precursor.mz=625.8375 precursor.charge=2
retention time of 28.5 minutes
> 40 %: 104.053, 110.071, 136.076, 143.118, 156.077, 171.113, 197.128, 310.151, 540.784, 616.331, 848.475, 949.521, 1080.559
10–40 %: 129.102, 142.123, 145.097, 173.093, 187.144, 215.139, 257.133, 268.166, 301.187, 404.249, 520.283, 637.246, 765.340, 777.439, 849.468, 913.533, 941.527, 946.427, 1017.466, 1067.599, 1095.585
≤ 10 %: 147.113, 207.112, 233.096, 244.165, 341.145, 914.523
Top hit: AVMTATRPLPGH
Estimated confidence: 0.99
PTMs: none
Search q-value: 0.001
Taxon: Bacillus amyloliquefaciens
Cleavage: one end was not made by the enzyme
Ions assigned: 104.053 is Imm-M, 110.071 is Imm-H, 143.118 is a2, 145.097 is internal TA-CO, 156.077 is y1, 171.113 is b2, 173.093 is internal TA, 233.096 is internal MT, 268.166 is internal LPG, 310.151 is y3, 520.283 is y5, 540.784 is y10++, 777.439 is y7, 848.475 is y8, 913.533 is a9, 941.527 is b9, 949.521 is y9, 1080.559 is y10

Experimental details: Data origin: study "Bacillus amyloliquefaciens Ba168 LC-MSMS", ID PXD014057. The sample was prepared from Bacillus amyloliquefaciens. Experimental condition: strain: Ba168 (CGMCC 6462); material: culture supernatant proteins; medium: inorganic nitrogen medium (glucose, ammonium sulfate); time: 72 h; extract: ammonium sulfate precipitate, tryptic digest. Enzyme: trypsin. MS used: Q Exactive.